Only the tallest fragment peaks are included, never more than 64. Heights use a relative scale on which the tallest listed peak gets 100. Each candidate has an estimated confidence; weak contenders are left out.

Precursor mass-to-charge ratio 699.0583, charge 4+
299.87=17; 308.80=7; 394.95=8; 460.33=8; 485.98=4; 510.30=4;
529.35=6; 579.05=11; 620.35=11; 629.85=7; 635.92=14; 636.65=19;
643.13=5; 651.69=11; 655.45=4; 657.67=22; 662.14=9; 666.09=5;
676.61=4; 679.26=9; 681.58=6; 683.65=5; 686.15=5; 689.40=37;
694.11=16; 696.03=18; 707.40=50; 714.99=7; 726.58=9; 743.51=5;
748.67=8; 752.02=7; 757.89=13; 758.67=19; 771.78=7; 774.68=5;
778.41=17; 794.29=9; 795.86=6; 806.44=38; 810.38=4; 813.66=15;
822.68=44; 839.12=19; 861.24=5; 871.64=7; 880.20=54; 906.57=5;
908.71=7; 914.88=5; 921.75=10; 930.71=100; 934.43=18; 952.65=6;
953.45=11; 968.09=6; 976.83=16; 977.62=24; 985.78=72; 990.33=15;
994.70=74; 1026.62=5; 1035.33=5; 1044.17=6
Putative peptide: RSTDC(+57.02)SVQTDEEDNGEWEQPVRR
How sure: 99%
Also possible: none found
Mods: carbamidomethylation on C5 | Formula: C111H173N37O46S | Calculated monoisotopic mass: 2792.2056 Da | Matched intensity: 56% | Backbone bonds with an ion: 12 of 22 | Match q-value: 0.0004 | Source protein: Protein bassoon isoform X1 (BSN, A0ABM5FKL8) | Location: 2649-2671 | Species: Pogona vitticeps | Observed mass: 2792.204 Da | Residues the ladder does not order: R1-D4, E12-D13, G15-E16, W17-E18, Q19-R23
Fragment matches: b4 460.33, y7++ 485.98, y9++ 579.05, b5 620.35, y10++ 635.92, y5 655.45, b6-H2O 689.40, b12-H2O++ 696.03, b6 707.40, y12++ 757.89, a7 778.41, b7 806.44, y13-H2O++ 813.66, y13++ 822.68, b15-H2O++ 839.12, y14++ 880.20, y15++ 930.71, b8 934.43, y7-H2O 952.65, y16++ 994.70, y17++ 1044.17

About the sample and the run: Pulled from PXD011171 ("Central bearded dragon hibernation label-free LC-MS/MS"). Origin (species): Pogona vitticeps. Enzyme: trypsin. Instrument: Orbitrap Fusion Lumos. MS2 resolution: low (0.5 m/z tolerance).